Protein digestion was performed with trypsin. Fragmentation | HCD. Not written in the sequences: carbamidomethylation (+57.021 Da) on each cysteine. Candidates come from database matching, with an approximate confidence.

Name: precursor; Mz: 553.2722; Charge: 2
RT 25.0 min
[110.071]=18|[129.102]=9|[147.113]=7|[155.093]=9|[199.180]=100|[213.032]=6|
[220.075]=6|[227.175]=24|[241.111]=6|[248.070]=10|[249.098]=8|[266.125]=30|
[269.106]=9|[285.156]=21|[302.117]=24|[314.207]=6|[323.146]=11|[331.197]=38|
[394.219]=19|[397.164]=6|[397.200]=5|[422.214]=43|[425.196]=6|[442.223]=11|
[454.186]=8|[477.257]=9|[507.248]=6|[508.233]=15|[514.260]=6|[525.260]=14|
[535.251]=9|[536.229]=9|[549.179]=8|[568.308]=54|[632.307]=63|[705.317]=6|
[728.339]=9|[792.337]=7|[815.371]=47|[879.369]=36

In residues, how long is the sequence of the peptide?
Its length is 10 residues.

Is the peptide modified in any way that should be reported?
The answer is yes: oxidation on M7.

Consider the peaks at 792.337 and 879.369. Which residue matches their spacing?
A residue mass of 87.032, that of serine (S), matches the observed gap of 87.032.

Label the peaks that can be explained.
y1 +K: 147.113
y3 +PS: 331.197
y5 +GM(ox): 535.251
y6 +P: 632.307
y7 +C: 792.337
y8 +S: 879.369
b2 +LI: 227.175
b3 +S: 314.207
y1-H2O: 129.102
y6-CH4SO: 568.308
y7-CH4SO: 728.339
y8-CH4SO: 815.371
a2: 199.180
internal-PGM(ox): 302.117

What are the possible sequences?
LISCPGM(ox)PSK (99%)

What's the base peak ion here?
You are looking at a2 at m/z 199.180, which corresponds to the first 2 residues (LI), charge 1+, minus CO.